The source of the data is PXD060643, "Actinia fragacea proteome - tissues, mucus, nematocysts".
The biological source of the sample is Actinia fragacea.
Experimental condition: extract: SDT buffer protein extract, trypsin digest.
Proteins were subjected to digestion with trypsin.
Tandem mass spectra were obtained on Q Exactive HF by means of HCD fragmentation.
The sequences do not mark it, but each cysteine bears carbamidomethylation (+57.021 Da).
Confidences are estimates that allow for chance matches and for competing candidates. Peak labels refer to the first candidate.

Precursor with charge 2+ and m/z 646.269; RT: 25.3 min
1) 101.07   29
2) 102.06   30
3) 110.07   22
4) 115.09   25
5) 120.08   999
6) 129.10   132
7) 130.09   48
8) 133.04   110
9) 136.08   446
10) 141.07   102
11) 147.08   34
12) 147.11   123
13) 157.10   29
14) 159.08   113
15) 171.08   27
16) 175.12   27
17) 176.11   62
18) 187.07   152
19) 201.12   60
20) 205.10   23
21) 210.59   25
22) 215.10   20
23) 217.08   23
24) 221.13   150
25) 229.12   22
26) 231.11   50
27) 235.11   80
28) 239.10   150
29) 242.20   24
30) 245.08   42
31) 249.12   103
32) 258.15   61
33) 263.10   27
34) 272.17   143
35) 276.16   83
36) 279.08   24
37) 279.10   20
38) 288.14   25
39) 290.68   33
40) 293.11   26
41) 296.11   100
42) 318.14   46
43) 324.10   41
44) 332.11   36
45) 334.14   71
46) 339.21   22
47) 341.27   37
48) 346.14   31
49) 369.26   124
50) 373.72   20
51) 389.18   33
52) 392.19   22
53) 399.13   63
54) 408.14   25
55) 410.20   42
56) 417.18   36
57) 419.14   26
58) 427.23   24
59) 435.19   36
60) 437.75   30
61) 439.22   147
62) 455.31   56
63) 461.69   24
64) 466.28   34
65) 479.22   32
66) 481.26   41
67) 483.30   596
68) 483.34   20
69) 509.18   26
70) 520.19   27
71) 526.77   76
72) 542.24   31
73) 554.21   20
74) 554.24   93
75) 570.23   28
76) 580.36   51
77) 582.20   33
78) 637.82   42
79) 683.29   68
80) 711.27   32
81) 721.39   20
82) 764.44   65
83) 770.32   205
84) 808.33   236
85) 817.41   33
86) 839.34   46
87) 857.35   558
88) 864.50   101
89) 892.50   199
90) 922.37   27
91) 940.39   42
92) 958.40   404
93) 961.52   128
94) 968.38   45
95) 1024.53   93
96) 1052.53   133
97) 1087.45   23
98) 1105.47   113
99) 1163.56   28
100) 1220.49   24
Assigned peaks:
- 147.11: y_1
- 276.16: y_2
- 439.22: y_3
- 554.24: y_4
- 683.29: y_5
- 770.32: y_6
- 857.35: y_7
- 958.40: y_8
- 1105.47: y_9
- 1220.49: y_10
- 187.07: b_2
- 334.14: b_3
- 435.19: b_4
- 129.10: y_1-H2O
- 130.09: y_1-NH3
- 258.15: y_2-H2O
- 839.34: y_7-H2O
- 940.39: y_8-H2O
- 1087.45: y_9-H2O
- 417.18: b_4-H2O
- 159.08: a_2
- 217.08: int SE
- 221.13: int FT-CO
- 231.11: int FT-H2O
- 235.11: int DF-CO
- 245.08: int ED
- 249.12: int FT
- 263.10: int DF
- 279.10: int DY
- 293.11: int YE
- 332.11: int SED
- 408.14: int EDY
- 419.14: int SSED
- 102.06: imm(E)
- 120.08: imm(F)
- 136.08: imm(Y)
Leading candidate: ADFTSSEDYEK
P(correct): 99%
Other contenders: -
PTMs: none | Molecular formula: C55H78N12O24 | From protein: Serine/arginine-rich splicing factor 2 (LOC116296548, A0A6P8I620) | Measured neutral mass: 1290.523 Da | Cleavage: one end was not made by the enzyme